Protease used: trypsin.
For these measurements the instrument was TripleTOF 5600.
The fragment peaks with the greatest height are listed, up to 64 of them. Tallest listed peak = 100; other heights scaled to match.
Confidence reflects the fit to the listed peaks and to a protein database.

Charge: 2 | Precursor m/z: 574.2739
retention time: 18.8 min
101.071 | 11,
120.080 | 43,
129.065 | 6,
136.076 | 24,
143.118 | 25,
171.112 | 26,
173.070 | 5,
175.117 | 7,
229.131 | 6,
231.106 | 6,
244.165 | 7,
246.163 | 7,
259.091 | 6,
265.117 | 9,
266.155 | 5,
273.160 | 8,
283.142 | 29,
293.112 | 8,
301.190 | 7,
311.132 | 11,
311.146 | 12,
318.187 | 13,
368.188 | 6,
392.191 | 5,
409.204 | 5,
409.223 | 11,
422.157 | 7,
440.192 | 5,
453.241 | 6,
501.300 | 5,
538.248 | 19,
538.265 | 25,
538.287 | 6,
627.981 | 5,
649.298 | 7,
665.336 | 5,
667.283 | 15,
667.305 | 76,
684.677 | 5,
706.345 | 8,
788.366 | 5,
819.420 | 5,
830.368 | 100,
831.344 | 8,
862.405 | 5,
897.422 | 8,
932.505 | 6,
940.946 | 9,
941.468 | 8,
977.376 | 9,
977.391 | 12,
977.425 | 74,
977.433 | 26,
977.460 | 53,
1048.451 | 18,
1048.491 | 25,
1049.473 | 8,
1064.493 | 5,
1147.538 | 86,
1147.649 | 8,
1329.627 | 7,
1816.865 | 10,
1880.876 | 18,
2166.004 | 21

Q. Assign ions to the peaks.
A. Imm-F 120.080 | Imm-Y 136.076 | a2 143.118 | b2 171.112 | y1 175.117 | y2-NH3 229.131 | int EE 259.091 | int YE-CO 265.117 | int YE 293.112 | b3 318.187 | y3-NH3 392.191 | y3 409.223 | int YEE 422.157 | y4 538.265 | y5-H2O 649.298 | y5 667.305 | y6 830.368 | y7 977.433 | y8 1048.491 | prec 1147.538

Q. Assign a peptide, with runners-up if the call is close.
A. VAFYEEYAR, 99%

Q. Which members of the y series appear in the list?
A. y1, y3, y4, y5, y6, y7 and y8.

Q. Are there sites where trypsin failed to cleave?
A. There are none.

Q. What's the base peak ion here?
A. The peak at m/z 830.368 is y6: the last 6 residues (YEEYAR), charge 1+.